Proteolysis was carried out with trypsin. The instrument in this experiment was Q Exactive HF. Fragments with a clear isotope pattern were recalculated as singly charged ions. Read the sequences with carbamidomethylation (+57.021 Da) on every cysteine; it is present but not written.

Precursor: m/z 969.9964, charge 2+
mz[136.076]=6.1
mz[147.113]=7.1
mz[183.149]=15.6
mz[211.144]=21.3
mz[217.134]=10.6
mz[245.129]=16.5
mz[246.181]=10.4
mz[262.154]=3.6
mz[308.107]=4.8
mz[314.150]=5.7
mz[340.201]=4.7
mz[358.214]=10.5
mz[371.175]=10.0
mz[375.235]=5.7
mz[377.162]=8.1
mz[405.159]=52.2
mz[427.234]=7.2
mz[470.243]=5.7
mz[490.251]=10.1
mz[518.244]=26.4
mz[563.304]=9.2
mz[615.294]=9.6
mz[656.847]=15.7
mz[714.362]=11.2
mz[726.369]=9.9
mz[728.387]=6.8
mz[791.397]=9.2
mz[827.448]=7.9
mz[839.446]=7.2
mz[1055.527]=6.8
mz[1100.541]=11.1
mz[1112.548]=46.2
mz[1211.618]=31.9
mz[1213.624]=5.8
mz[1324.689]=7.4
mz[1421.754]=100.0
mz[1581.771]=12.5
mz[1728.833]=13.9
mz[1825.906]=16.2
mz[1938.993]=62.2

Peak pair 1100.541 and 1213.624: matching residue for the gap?
Gap: 113.083 | Match: leucine or isoleucine (L/I) | Residue mass: 113.084

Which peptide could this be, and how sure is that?
  IPFCPIVGSEIYSTEVK, probability 0.99

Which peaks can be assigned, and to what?
immonium Y at 136.076, y1 at 147.113, a2 at 183.149, b2 at 211.144, internal-PF-CO at 217.134, internal-PF at 245.129, y2 at 246.181, internal-FC at 308.107, b3-H2O at 340.201, b3 at 358.214, internal-CPI at 371.175, internal-PFC at 405.159, internal-CPIV at 470.243, a4 at 490.251, b4 at 518.244, y5 at 563.304, b5 at 615.294, internal-PFCPIV at 714.362, y6 at 726.369, b6 at 728.387, y14 2+ at 791.397, b7 at 827.448, y7 at 839.446, y9 at 1055.527, b10 at 1100.541, y10 at 1112.548, y11 at 1211.618, b11 at 1213.624, y12 at 1324.689, y13 at 1421.754, y14 at 1581.771, y15 at 1728.833, y16 at 1825.906, precursor at 1938.993

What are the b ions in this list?
b2, b3, b4, b5, b6, b7, b10 and b11.